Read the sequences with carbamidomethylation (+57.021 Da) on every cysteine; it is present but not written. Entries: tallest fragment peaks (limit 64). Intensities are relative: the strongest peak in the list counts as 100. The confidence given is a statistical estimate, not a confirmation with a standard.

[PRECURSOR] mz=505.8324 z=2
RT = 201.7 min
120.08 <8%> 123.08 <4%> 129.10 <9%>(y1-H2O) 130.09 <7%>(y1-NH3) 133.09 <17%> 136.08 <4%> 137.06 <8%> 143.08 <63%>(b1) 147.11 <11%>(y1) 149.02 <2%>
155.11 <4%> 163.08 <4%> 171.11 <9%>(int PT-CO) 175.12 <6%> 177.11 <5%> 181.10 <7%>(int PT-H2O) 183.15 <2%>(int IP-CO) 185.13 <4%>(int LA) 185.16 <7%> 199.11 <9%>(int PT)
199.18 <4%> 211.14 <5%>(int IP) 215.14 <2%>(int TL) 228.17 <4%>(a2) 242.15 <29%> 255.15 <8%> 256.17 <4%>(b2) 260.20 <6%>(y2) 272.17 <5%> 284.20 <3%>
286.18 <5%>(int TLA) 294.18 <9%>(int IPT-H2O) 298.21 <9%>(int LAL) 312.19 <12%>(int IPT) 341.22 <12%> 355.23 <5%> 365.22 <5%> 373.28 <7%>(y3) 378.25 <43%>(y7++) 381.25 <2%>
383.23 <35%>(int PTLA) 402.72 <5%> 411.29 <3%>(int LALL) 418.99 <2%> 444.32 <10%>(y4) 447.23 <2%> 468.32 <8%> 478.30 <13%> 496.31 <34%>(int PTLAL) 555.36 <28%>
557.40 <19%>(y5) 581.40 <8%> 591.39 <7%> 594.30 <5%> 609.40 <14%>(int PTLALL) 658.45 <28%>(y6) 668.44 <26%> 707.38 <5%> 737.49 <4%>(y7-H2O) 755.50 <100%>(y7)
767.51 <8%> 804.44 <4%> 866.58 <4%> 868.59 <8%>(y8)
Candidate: [+43.0058]-VIPTLALLK
Certainty: very strong
Molecular formula: C48H87N11O12
Organism: Homo sapiens
Precursor neutral mass: 1009.650 Da

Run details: Sample: Homo sapiens. Recorded for this sample: run type: fraction series; strain: HEK293; material: cells; dose: 250 µg peptide; fraction: 05. Cleavage enzyme: trypsin. Fragmentation used: HCD.